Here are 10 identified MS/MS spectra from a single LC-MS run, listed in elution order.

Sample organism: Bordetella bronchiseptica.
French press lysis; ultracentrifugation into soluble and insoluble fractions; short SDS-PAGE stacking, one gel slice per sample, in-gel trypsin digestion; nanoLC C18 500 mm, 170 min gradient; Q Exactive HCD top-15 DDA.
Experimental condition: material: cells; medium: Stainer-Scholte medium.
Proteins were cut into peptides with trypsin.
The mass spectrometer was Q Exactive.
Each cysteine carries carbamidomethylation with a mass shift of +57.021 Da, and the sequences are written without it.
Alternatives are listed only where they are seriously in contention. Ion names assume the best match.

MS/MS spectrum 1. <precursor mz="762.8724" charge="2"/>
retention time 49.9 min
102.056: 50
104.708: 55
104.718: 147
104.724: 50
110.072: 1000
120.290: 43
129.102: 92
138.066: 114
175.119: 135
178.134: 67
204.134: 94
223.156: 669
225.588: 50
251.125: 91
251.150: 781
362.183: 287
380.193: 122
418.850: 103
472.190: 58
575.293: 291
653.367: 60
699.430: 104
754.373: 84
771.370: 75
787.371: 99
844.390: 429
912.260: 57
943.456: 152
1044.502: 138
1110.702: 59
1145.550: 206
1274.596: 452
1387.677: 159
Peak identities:
* 175.119 = y1
* 575.293 = y5
* 787.371 = y7
* 844.390 = y8
* 943.456 = y9
* 1044.502 = y10
* 1145.550 = y11
* 1274.596 = y12
* 1387.677 = y13
* 251.150 = b2
* 380.193 = b3
* 362.183 = b3-H2O
* 223.156 = a2
* 754.373 = prec-NH3++
* 102.056 = immonium E
* 110.072 = immonium H
Assignment: HLETTVGPDNQASR 0.99
Mods: none
Formula: C62H101N21O24
Matched intensity: 79%
Neutral mass: 1523.730 Da
Order taken from the database: P8-D9, N10-S13

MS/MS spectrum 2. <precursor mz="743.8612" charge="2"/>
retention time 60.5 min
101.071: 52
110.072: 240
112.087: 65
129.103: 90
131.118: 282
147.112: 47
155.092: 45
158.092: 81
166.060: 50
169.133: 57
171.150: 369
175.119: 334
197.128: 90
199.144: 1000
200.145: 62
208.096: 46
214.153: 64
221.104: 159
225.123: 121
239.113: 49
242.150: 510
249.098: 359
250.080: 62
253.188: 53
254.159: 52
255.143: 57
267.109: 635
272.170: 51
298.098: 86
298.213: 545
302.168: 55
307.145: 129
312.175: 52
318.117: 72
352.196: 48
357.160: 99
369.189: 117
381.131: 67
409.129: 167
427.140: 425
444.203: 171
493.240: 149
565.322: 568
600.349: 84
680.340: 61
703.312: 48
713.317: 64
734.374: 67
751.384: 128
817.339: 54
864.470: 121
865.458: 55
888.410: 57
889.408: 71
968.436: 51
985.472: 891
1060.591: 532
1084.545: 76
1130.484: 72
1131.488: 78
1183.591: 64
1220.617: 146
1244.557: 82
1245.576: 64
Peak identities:
* 175.119 = y1
* 312.175 = y2
* 565.322 = y5
* 751.384 = y7
* 864.470 = y8
* 1060.591 = y10
* 1220.617 = y11
* 267.109 = b2
* 427.140 = b3
* 158.092 = y1-NH3
* 249.098 = b2-H2O
* 409.129 = b3-H2O
* 239.113 = a2
* 357.160 = int. CPV
* 110.072 = immonium H
* 112.087 = immonium R-NH3
Assignment: EHCPVLADGPVHR 0.99
Mods: only the fixed ones
Formula: C63H99N21O19S
Matched intensity: 37%
Neutral mass: 1485.708 Da
Order taken from the database: E1-H2, P4-V5, A7-D8, G9-V11

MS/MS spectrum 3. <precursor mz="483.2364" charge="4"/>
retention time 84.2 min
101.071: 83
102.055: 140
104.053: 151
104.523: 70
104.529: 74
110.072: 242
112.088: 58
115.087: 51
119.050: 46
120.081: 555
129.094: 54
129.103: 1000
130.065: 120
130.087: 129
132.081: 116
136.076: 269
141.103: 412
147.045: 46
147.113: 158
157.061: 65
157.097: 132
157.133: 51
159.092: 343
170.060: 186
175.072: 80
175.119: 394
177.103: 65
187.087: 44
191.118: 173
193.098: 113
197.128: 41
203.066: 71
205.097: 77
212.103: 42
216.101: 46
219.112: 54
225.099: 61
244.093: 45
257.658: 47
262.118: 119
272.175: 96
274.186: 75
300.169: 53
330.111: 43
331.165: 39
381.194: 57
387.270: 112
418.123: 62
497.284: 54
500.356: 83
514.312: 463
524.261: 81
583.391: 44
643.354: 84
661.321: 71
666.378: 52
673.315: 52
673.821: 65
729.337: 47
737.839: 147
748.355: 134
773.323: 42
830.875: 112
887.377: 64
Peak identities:
* 175.119 = y1
* 514.312 = y4
* 257.658 = y4++
* 643.354 = y5
* 673.315 = y11++
* 737.839 = y12++
* 830.875 = y13++
* 157.097 = b2
* 497.284 = y4-NH3
* 729.337 = y12-NH3++
* 129.103 = a2
* 102.055 = immonium E
* 104.053 = immonium M
* 112.088 = immonium R-NH3
* 159.092 = immonium W
* 673.821 = y11++ M+1
Assignment: GVIWEGRDENMEPNKR 0.90
Mods: none
Formula: C81H128N26O27S
Matched intensity: 40%
Neutral mass: 1928.916 Da
Order taken from the database: G1-V2, G6-M11, P13-K15

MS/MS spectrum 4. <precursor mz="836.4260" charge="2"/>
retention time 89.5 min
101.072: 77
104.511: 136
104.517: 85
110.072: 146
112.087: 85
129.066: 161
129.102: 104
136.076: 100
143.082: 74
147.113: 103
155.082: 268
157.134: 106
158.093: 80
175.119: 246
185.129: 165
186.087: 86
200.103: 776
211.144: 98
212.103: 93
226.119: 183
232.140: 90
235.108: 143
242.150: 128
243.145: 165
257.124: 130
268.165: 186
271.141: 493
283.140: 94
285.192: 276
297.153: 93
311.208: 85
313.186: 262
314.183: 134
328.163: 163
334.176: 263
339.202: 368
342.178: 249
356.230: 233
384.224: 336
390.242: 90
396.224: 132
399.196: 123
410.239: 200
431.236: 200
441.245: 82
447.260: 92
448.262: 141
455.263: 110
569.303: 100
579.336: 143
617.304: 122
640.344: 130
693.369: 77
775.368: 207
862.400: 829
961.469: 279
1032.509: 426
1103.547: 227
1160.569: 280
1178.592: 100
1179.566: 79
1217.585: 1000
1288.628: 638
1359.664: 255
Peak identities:
* 175.119 = y1
* 232.140 = y2
* 431.236 = y5
* 617.304 = y7
* 775.368 = y9
* 862.400 = y10
* 961.469 = y11
* 1032.509 = y12
* 1103.547 = y13
* 1160.569 = y14
* 1217.585 = y15
* 1288.628 = y16
* 1359.664 = y17
* 129.066 = b2
* 200.103 = b3
* 313.186 = b4
* 384.224 = b5
* 455.263 = b6
* 569.303 = b8
* 640.344 = b9
* 158.093 = y1-NH3
* 693.369 = b10-H2O
* 101.072 = a2
* 285.192 = a4
* 356.230 = a5
* 143.082 = int. AA
* 157.134 = int. AL-CO
* 185.129 = int. AL
* 186.087 = int. AGG
* 242.150 = int. GAL
* 257.124 = int. AAGG
* 112.087 = immonium R-NH3
Assignment: AGALAAGGAAVSGTGEAGAGR 0.99
Mods: none
Formula: C67H114N24O26
Matched intensity: 62%
Neutral mass: 1670.837 Da
Order taken from the database: A1-G2, G13-T14, G15-E16, A17-A19

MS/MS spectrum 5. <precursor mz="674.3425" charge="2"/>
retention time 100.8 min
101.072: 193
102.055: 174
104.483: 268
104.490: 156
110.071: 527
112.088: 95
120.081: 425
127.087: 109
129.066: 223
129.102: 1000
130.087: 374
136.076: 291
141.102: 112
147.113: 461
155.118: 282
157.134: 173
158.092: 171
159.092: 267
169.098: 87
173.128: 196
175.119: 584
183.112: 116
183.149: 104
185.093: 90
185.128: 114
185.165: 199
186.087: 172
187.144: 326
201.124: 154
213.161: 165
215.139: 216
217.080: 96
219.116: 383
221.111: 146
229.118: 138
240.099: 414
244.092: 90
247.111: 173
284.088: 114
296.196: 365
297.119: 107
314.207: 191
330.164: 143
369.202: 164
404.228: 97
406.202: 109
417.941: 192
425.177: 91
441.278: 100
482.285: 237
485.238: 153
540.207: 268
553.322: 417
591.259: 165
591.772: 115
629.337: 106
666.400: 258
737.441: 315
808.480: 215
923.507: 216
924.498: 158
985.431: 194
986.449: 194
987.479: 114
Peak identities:
* 175.119 = y1
* 369.202 = y3
* 482.285 = y4
* 553.322 = y5
* 666.400 = y6
* 737.441 = y7
* 808.480 = y8
* 923.507 = y9
* 240.099 = b2
* 297.119 = b3
* 425.177 = b4
* 540.207 = b5
* 158.092 = y1-NH3
* 101.072 = immonium Q
* 110.071 = immonium H
* 112.088 = immonium R-NH3
Assignment: [-17.0265]-QQGQDAAIALGHR 0.99
Mods: cyclisation to pyroglutamate on the N-terminus
Formula: C56H90N20O19
Matched intensity: 30%
Neutral mass: 1346.670 Da
Order taken from the database: Q1-Q2, G11-H12

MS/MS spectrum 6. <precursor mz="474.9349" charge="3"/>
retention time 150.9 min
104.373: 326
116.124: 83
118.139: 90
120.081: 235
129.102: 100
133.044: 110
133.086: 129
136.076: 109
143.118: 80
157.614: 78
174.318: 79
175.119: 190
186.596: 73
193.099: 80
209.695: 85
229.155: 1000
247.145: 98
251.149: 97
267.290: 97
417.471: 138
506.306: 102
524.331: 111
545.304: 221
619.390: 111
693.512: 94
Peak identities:
* 175.119 = y1
* 545.304 = y5
* 251.149 = b2
* 506.306 = b5
* 619.390 = b6
* 133.044 = immonium C(cam)
Assignment: LHIAALCVGIAER 0.90
Mods: only the fixed ones
Formula: C62H107N19O17S
Matched intensity: 21%
Neutral mass: 1421.783 Da
Order taken from the database: L1-H2, I3-A5, C7-V8, G9-E12

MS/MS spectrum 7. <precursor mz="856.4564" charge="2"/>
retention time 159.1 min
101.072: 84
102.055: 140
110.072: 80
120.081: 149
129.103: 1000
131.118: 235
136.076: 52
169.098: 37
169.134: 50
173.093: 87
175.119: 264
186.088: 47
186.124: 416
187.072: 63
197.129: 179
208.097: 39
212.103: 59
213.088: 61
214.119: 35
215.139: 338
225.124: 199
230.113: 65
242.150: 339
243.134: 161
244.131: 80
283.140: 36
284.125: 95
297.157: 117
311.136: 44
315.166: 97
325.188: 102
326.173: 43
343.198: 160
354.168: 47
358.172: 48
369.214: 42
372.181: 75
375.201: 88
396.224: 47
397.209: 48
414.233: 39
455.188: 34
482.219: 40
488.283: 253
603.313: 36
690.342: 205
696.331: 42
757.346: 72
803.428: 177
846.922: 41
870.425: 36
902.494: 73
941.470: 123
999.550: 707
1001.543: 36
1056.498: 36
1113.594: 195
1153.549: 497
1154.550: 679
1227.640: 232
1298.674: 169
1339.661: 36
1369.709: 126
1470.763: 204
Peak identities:
* 175.119 = y1
* 375.201 = y3
* 488.283 = y4
* 603.313 = y5
* 690.342 = y6
* 803.428 = y7
* 902.494 = y8
* 999.550 = y9
* 1113.594 = y10
* 1227.640 = y11
* 1298.674 = y12
* 1369.709 = y13
* 1470.763 = y14
* 242.150 = b2
* 343.198 = b3
* 414.233 = b4
* 358.172 = y3-NH3
* 225.124 = b2-NH3
* 325.188 = b3-H2O
* 326.173 = b3-NH3
* 396.224 = b4-H2O
* 397.209 = b4-NH3
* 696.331 = b7-NH3
* 169.134 = int. PV-CO
* 173.093 = int. TA
* 186.088 = int. AN
* 197.129 = int. PV
* 212.103 = int. NP
* 230.113 = int. QT
* 244.131 = int. TAA
* 101.072 = immonium Q
* 102.055 = immonium E
Assignment: LQTAANNPVLSDLAER 0.99
Mods: none
Formula: C72H122N22O26
Matched intensity: 49%
Neutral mass: 1710.898 Da
Order taken from the database: L1-Q2, A14-E15
Further peaks fit a co-eluting peptide: ELEGKPDAIFQFCR [z=2] - b2 243.134, y3 482.219, y5 757.346, y7 941.470, y8 1056.498, y9 1153.549

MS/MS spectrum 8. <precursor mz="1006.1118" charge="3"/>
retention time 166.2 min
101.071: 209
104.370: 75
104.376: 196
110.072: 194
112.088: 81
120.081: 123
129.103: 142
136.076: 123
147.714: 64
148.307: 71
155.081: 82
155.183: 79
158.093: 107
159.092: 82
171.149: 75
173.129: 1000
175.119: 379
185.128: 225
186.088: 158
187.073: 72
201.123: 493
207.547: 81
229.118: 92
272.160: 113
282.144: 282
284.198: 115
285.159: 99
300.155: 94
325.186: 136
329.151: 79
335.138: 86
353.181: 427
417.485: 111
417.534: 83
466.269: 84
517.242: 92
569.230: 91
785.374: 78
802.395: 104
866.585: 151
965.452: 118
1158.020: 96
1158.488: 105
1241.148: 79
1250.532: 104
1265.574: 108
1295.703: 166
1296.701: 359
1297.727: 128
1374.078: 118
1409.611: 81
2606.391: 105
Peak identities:
* 175.119 = y1
* 802.395 = y7
* 965.452 = y8
* 1265.574 = y10
* 1250.532 = y21++
* 201.123 = b2
* 272.160 = b3
* 517.242 = b5
* 158.093 = y1-NH3
* 785.374 = y7-NH3
* 173.129 = a2
* 186.088 = int. AN
* 101.071 = immonium Q
* 110.072 = immonium H
* 112.088 = immonium R-NH3
* 120.081 = immonium F
* 136.076 = immonium Y
* 159.092 = immonium W
Assignment: TVANMADFVCGANREDYHYQGANWAR 0.90
Mods: only the fixed ones
Formula: C129H186N40O41S2
Matched intensity: 46%
Neutral mass: 3015.314 Da
Order taken from the database: T1-V2, N4-M5, A6-D16, Y17-H18, Q20-A25

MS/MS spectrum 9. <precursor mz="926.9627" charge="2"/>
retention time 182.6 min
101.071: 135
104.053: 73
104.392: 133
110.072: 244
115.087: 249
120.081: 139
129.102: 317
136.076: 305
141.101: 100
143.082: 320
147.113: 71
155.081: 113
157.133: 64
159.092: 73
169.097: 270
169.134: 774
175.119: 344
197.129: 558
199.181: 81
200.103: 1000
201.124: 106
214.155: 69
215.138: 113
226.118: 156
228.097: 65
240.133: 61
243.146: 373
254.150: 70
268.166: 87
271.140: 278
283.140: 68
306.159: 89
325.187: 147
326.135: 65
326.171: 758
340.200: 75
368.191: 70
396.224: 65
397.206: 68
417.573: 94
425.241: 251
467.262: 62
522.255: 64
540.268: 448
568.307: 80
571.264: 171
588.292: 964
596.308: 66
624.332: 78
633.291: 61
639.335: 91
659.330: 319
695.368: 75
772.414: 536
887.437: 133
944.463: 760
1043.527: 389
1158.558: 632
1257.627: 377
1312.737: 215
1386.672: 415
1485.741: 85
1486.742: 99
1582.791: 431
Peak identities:
* 175.119 = y1
* 306.159 = y2
* 588.292 = y5
* 659.330 = y6
* 772.414 = y7
* 887.437 = y8
* 944.463 = y9
* 1043.527 = y10
* 1158.558 = y11
* 1257.627 = y12
* 1386.672 = y13
* 1485.741 = y14
* 1582.791 = y15
* 143.082 = b2
* 200.103 = b3
* 271.140 = b4
* 368.191 = b5
* 467.262 = b6
* 596.308 = b7
* 695.368 = b8
* 571.264 = y5-NH3
* 115.087 = a2
* 243.146 = a4
* 340.200 = a5
* 568.307 = a7
* 141.101 = int. AP-CO
* 155.081 = int. PG
* 169.097 = int. AP
* 169.134 = int. PV-CO
* 197.129 = int. PV
* 226.118 = int. GAP
* 268.166 = int. APV
* 283.140 = int. PGQ
* 325.187 = int. GAPV
* 326.171 = int. PVE
* 397.206 = int. APVE
* 425.241 = int. PVEV
* 540.268 = int. PVEVD
* 639.335 = int. PVEVDV
* 101.071 = immonium Q
* 104.053 = immonium M
* 1486.742 = y14 M+1
Assignment: AAGAPVEVDVGDLAPGQMR 0.99
Mods: none
Formula: C78H129N23O27S
Matched intensity: 83%
Neutral mass: 1851.911 Da
Order taken from the database: P15-Q17

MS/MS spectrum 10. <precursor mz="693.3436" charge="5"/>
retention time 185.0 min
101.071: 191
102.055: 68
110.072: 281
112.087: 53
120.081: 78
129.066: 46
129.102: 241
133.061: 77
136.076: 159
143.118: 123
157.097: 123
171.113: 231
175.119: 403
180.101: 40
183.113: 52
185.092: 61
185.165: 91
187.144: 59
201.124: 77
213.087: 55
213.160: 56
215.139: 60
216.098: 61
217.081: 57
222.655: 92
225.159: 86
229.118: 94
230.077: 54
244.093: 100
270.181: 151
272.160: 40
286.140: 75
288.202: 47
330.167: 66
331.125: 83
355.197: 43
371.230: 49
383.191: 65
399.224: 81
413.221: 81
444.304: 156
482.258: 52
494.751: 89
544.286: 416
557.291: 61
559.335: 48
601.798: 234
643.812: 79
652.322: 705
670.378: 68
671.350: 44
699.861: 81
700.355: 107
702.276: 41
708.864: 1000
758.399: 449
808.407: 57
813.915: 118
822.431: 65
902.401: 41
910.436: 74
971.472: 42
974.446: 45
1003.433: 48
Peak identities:
* 175.119 = y1
* 444.304 = y3
* 222.655 = y3++
* 559.335 = y4
* 413.221 = y6++
* 494.751 = y7++
* 330.167 = y7+++
* 544.286 = y8++
* 601.798 = y9++
* 652.322 = y10++
* 708.864 = y11++
* 758.399 = y12++
* 822.431 = y13++
* 171.113 = b2
* 270.181 = b3
* 399.224 = b4
* 557.291 = b6
* 670.378 = b7
* 910.436 = b17++
* 671.350 = y5-NH3
* 808.407 = y6-NH3
* 971.472 = y7-NH3
* 643.812 = y10-NH3++
* 699.861 = y11-H2O++
* 700.355 = y11-NH3++
* 813.915 = y13-NH3++
* 482.258 = b5-H2O
* 143.118 = a2
* 371.230 = a4
* 129.102 = int. GV-CO
* 157.097 = int. GV
* 183.113 = int. TV-H2O
* 185.165 = int. VL-CO
* 187.144 = int. LT-CO
* 201.124 = int. TV
* 213.160 = int. VL
* 215.139 = int. LT
* 216.098 = int. TN
* 217.081 = int. TD
* 229.118 = int. VE
* 230.077 = int. ND
* 244.093 = int. DQ
* 272.160 = int. TGL
* 286.140 = int. GVE
* 331.125 = int. TND
* 101.071 = immonium Q
* 102.055 = immonium E
* 110.072 = immonium H
* 112.087 = immonium R-NH3
* 136.076 = immonium Y
Assignment: LGVETGLM[+15.9949]TTVHAYTNDQVLTDVYHEDLRR 0.99
Mods: oxidation on M8
Formula: C149H236N42O51S
Matched intensity: 90%
Neutral mass: 3461.682 Da
Order taken from the database: L1-G2, T5-G6, M8-D17, H25-E26, L28-R29